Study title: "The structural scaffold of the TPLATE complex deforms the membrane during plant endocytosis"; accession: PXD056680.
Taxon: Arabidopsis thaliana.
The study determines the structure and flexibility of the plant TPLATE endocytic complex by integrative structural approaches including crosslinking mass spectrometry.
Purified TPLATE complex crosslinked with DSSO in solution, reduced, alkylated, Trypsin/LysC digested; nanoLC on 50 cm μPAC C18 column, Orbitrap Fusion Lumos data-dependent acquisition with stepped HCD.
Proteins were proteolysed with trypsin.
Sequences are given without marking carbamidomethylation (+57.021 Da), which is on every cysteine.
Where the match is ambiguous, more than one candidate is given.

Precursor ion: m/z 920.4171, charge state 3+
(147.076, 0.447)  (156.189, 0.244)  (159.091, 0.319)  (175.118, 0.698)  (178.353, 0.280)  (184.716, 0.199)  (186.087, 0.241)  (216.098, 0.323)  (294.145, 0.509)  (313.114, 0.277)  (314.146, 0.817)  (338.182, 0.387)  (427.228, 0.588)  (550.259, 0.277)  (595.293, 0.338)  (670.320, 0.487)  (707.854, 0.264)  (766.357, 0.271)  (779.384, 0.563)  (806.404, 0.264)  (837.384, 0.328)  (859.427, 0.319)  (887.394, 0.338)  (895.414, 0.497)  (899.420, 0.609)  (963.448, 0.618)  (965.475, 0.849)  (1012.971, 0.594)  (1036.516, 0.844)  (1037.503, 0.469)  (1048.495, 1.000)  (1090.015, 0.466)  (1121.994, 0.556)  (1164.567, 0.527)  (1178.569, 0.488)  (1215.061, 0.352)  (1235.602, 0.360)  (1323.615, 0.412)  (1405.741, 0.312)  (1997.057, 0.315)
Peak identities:
175.12: y1
779.38: y7
965.48: y9
1036.52: y10
1164.57: y11
963.45: y18++
1012.97: y19++
1048.50: y20++
1121.99: y21++
1215.06: y22++
1090.02: y21-CH4SO++
313.11: b4-H2O
216.10: a3
186.09: internal NA
159.09: imm. W
Shortlist:
  GADSWM(ox)AVESHAAEHQASVNAFSNAR 0.90
Modifications: oxidation on M6 | Precursor error: +5.1 ppm | Explained intensity: 46% | Protein match: (thale cress) hypothetical protein (AXX17_At5g56720, A0A178UDG0) | Residues: 208-233 | Precursor neutral mass: 2758.229 Da